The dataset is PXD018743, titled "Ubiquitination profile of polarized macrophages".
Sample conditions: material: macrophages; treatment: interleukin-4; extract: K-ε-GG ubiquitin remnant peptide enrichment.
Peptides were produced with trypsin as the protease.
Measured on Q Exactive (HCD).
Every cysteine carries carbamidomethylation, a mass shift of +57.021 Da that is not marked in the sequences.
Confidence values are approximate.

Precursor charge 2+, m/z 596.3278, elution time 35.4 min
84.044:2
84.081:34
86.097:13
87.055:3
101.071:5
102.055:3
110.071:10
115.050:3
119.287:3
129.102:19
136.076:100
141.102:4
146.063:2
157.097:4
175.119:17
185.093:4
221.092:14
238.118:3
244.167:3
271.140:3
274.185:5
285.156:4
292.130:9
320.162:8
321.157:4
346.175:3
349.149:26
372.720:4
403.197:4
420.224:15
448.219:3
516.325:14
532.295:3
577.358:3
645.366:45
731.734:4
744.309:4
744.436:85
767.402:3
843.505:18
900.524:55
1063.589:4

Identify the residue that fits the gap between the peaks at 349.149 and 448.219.
A gap of 99.070 fits valine (V), residue mass 99.068.

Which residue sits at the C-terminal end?
Arginine, R.

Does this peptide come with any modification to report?
Yes, record a diglycine remnant of ubiquitin on K8.

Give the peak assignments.
175.119 → y1 +R
274.185 → y2 +V
516.325 → y3 +K[GG]
645.366 → y4 +E
744.436 → y5 +V
372.720 → y5 2+
843.505 → y6 +V
900.524 → y7 +G
1063.589 → y8 +Y
532.295 → y8 2+
292.130 → b3 +GAY
349.149 → b4 +G
448.219 → b5 +V
101.071 → a2
321.157 → a4
420.224 → a5
129.102 → internal GV-CO
157.097 → internal GV
221.092 → internal YG
320.162 → internal YGV
84.044 → E-H2O immonium
102.055 → E immonium
136.076 → Y immonium

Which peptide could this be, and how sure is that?
1. GAYGVVEK[GG]VR, probability 0.99

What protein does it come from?
Dual specificity mitogen-activated protein kinase kinase 3 (Map2k3, O09110), residues 73 to 82.